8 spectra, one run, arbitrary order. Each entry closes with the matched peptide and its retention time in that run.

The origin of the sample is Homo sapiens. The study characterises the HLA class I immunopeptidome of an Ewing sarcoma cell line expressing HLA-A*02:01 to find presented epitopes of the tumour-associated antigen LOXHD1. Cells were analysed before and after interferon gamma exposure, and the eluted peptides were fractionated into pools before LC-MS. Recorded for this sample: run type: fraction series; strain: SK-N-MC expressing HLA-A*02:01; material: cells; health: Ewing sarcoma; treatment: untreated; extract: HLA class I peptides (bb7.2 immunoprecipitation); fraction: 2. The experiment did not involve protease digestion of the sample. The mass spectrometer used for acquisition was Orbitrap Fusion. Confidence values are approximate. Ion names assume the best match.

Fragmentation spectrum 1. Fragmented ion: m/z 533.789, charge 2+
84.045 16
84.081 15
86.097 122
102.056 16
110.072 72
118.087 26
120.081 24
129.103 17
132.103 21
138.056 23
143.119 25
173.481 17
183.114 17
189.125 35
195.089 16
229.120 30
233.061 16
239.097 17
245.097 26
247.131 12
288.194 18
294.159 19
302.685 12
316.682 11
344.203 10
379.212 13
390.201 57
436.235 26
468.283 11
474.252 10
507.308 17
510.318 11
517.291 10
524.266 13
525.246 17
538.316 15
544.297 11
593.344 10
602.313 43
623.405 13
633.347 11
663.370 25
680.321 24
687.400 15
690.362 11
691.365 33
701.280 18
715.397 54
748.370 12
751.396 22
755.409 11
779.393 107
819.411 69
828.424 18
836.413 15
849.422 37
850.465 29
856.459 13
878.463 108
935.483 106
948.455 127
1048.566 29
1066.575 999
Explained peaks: 1066.58 [p], 86.10 [imm L/I], 878.46 [b8], 779.39 [b7], 935.48 [b9], 110.07 [imm H], 390.20 [b7²⁺], 715.40 [b7-CH4SO], 189.13 [y2], 850.47 [a8], 436.24 [b4], 751.40 [a7], 132.10 [y1], 294.16 [HGV internal], 288.19 [y3], 84.05 [imm Q-NH3], 379.21 [b3], 316.68 [b6²⁺], 468.28 [y5-CH4SO], 517.29 [b5-H2O]
Proposed peptide: IQHGVPM[Oxidation]VGI, 99%
RT (min): 52.7

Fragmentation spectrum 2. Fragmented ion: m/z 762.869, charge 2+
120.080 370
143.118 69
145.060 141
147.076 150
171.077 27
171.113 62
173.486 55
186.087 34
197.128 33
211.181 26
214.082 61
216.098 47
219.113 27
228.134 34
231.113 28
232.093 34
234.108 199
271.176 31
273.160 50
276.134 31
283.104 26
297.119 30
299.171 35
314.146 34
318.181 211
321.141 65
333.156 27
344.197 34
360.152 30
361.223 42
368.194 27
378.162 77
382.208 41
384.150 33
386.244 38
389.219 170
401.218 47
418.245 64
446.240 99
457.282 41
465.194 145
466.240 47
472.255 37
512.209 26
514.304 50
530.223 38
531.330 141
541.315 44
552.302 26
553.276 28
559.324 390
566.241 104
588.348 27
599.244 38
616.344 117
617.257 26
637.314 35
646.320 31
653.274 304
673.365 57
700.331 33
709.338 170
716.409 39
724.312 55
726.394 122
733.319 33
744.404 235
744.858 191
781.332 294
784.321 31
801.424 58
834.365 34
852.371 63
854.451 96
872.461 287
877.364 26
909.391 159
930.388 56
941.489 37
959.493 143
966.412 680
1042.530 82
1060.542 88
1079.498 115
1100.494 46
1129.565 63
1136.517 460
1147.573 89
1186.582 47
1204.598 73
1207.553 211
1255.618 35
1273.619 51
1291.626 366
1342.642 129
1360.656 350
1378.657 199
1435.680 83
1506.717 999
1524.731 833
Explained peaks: 1524.73 [p], 966.41 [y13], 1136.52 [y15], 559.32 [b6], 120.08 [imm F], 1291.63 [b16], 1360.66 [b17-H2O], 653.27 [y8], 781.33 [y10], 872.46 [b11], 744.40 [b9], 318.18 [b3], 1207.55 [y16], 234.11 [y3], 1378.66 [b17], 389.22 [b4], 909.39 [y12], 147.08 [y2], 465.19 [y6], 959.49 [b12], 531.33 [a6], 145.06 [SG internal], 726.39 [b9-H2O], 616.34 [b7], 1079.50 [y14], 566.24 [y7], 446.24 [b5], 854.45 [b11-H2O], 1147.57 [b14], 1060.54 [b13], 1435.68 [b18], 1042.53 [b13-H2O], 378.16 [y5], 1204.60 [b15], 143.12 [a2], 321.14 [y4], 418.25 [a5], 1129.57 [b14-H2O], 852.37 [y11], 171.11 [b2], 214.08 [SGS-H2O internal], 801.42 [b10], 673.37 [b8], 724.31 [y9], 1273.62 [b16-H2O], 216.10 [y3-H2O], 1186.58 [b15-H2O], 541.32 [b6-H2O], 361.22 [a4], 716.41 [a9], 941.49 [b12-H2O], 299.17 [AGLG internal], 232.09 [SGS internal], 834.37 [y11-H2O], 186.09 [GGA internal], 228.13 [GLG internal], 276.13 [FAG internal], 360.15 [y5-H2O], 588.35 [a7], 219.11 [FA internal]
Proposed peptide: GLFAGLGGAGASTSGSSGA, 99%
RT (min): 77.9

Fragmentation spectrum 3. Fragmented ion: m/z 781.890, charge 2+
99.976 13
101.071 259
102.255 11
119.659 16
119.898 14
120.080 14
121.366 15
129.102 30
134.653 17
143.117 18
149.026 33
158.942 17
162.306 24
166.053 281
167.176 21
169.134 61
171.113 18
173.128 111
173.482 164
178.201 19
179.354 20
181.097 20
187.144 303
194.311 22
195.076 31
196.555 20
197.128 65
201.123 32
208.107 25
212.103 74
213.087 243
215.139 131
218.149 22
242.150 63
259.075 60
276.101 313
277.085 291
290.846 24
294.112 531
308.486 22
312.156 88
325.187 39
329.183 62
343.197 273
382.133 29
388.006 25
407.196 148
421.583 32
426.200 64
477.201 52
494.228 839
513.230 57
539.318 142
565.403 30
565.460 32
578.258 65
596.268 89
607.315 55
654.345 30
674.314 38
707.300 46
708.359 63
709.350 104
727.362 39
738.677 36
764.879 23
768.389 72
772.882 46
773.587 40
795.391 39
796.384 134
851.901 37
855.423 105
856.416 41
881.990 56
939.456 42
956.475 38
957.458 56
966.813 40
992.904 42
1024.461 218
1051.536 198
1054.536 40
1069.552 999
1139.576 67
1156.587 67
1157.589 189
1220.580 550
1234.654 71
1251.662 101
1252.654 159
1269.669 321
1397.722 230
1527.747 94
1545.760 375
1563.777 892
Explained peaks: 1069.55 [b10], 494.23 [y4], 1220.58 [y11], 294.11 [y2], 1269.67 [b12], 276.10 [y2-H2O], 187.14 [a2], 277.09 [y2-NH3], 166.05 [y1], 343.20 [b3], 101.07 [imm Q], 1397.72 [b13], 1024.46 [y9], 1051.54 [b10-H2O], 407.20 [y3], 539.32 [b5], 215.14 [b2], 173.13 [IS-CO internal], 855.42 [b8], 1251.66 [b12-H2O], 312.16 [PVD internal], 768.39 [b7], 1156.59 [b11], 197.13 [b2-H2O], 426.20 [PVDN internal], 242.15 [LQ internal], 708.36 [y6], 329.18 [SLQ internal], 513.23 [PVDNS internal], 607.32 [y5], 477.20 [y4-NH3], 772.88 [p-H2O²⁺], 795.39 [y7], 325.19 [b3-H2O], 956.48 [b9], 201.12 [IS internal], 654.35 [b6]
Proposed peptide: TLQPVDNSTISLQM[Oxidation], 99%
RT (min): 68.2

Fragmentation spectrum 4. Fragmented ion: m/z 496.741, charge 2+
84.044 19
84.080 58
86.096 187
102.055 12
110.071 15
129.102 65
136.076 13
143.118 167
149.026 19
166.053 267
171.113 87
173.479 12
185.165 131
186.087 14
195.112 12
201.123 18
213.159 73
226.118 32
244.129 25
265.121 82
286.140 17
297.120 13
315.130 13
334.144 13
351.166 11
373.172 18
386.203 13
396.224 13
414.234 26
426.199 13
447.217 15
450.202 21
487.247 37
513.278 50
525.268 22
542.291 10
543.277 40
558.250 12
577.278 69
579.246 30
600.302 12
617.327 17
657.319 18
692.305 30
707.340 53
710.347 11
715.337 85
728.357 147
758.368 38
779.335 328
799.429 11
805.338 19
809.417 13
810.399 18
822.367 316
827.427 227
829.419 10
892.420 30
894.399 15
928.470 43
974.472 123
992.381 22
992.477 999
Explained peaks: 992.48 [p], 822.37 [y7], 166.05 [y1], 827.43 [b8], 86.10 [imm L/I], 143.12 [a2], 728.36 [b7], 171.11 [b2], 265.12 [y2], 84.08 [imm K-NH3], 707.34 [y6], 543.28 [b5], 758.37 [y7-CH4SO], 579.25 [y5], 414.23 [b4], 244.13 [DK internal], 525.27 [b5-H2O], 450.20 [y4], 805.34 [y7-NH3], 84.04 [imm E-H2O], 201.12 [y2-CH4SO], 373.17 [DKE internal], 810.40 [b8-NH3], 286.14 [b3], 186.09 [GQ internal], 315.13 [EGQ internal], 297.12 [EGQ-H2O internal], 386.20 [y4-CH4SO], 396.22 [b4-H2O], 809.42 [b8-H2O], 102.06 [imm E], 600.30 [b6], 710.35 [b7-H2O], 799.43 [a8]
Proposed peptide: GLDKEGQVM[Oxidation], 99%
RT (min): 23.6

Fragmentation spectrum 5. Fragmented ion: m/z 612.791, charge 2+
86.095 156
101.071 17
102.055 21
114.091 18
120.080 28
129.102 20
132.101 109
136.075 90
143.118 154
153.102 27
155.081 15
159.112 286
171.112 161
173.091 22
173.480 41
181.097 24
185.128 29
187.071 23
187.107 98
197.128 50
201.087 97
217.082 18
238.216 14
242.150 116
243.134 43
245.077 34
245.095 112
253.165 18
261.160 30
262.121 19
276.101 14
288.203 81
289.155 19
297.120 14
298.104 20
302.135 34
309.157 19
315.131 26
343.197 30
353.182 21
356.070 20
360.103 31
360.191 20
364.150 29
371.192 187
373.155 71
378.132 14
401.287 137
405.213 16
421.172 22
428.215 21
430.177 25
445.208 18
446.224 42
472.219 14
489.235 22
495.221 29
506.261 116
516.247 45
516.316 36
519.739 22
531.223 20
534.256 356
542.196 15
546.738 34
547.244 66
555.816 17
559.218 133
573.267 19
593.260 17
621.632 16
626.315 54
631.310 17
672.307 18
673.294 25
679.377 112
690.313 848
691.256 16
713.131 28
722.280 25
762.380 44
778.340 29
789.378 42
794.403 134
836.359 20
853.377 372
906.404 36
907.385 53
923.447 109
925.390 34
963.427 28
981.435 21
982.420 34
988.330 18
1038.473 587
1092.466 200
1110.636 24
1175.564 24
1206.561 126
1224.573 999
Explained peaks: 1224.57 [p], 1038.47 [y8], 159.11 [a2], 86.10 [imm L/I], 401.29 [y3], 794.40 [y6], 679.38 [y5], 923.45 [y7], 132.10 [y1], 187.11 [b2], 136.08 [imm Y], 288.20 [y2], 547.24 [b9²⁺], 516.32 [y4], 302.14 [b3], 360.10 [DED internal], 519.74 [y8²⁺], 102.06 [imm E], 114.09 [y1-H2O], 691.26 [b6-H2O]
Proposed peptide: SVDEDYDLRL, 99%
RT (min): 66.5

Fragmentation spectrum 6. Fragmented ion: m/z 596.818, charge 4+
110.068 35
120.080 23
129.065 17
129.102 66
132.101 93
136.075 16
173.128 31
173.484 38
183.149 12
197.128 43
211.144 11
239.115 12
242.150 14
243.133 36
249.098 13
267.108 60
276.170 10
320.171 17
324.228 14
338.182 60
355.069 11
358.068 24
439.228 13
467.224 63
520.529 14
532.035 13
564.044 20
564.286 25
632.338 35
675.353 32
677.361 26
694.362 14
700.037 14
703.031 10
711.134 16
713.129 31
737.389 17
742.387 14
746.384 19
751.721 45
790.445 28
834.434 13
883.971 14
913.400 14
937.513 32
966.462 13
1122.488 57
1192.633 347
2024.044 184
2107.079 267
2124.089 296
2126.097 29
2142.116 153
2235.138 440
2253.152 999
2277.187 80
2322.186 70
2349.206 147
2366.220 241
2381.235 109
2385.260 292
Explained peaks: 2253.15 [b20], 2235.14 [b20-H2O], 1192.63 [b11-NH3], 2107.08 [b19-H2O], 2024.04 [b18], 132.10 [y1], 467.22 [b4], 267.11 [HE internal], 338.18 [b3], 751.72 [b20³⁺], 243.13 [y2-NH3], 632.34 [b17³⁺], 937.51 [b8], 675.35 [b18³⁺], 173.13 [a2], 790.45 [b7], 677.36 [b6], 120.08 [imm F], 320.17 [b3-H2O], 324.23 [PLL internal], 242.15 [y2-H2O], 883.97 [b16²⁺], 834.43 [b15²⁺], 439.23 [a4], 249.10 [HE-H2O internal], 183.15 [PL-CO internal], 239.12 [HE-CO internal], 211.14 [PL internal], 276.17 [FK internal]
Proposed peptide: SIHEPLLFKSGSKENVQETQI, 99%
RT (min): 57.4

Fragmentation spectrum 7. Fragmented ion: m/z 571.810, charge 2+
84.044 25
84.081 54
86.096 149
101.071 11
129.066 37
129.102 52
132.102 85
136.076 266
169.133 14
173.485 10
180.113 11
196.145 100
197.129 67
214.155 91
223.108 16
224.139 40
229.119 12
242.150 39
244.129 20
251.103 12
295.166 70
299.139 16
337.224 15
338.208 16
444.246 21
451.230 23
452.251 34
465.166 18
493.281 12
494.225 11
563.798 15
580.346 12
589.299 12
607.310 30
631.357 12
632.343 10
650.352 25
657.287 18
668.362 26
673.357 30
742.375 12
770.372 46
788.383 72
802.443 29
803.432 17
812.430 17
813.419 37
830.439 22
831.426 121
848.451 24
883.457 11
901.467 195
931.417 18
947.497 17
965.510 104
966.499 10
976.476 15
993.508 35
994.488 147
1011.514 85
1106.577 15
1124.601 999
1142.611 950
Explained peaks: 1142.61 [p], 136.08 [imm Y], 901.47 [y7], 86.10 [imm L/I], 994.49 [b8-NH3], 831.43 [b7-NH3], 214.16 [a2], 132.10 [y1], 1011.51 [b8], 788.38 [y6], 295.17 [y2], 84.08 [imm K-NH3], 770.37 [y6-H2O], 224.14 [b2-H2O], 242.15 [b2], 993.51 [b8-H2O], 452.25 [b4-H2O], 673.36 [y5], 668.36 [b6-NH3], 84.04 [imm Q-NH3], 848.45 [b7], 830.44 [b7-H2O], 444.25 [LDKS internal], 338.21 [b3-NH3], 337.22 [b3-H2O], 580.35 [b5-H2O], 101.07 [a1], 494.23 [DKSY internal], 883.46 [y7-H2O]
Proposed peptide: QILDKSYYL, 99%
RT (min): 66.1

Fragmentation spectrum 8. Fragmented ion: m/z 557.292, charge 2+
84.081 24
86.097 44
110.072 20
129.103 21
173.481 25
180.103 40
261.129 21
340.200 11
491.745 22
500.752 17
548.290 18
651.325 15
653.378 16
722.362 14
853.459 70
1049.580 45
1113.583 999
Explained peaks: 1113.58 [p], 853.46 [y8], 86.10 [imm L/I], 84.08 [imm K-NH3], 491.75 [b9²⁺], 261.13 [b2], 110.07 [imm H], 548.29 [p-H2O²⁺], 500.75 [y9²⁺], 653.38 [y6], 340.20 [y3]
Proposed peptide: IM[Oxidation]AEGKQHAL, 99%
RT (min): 22.9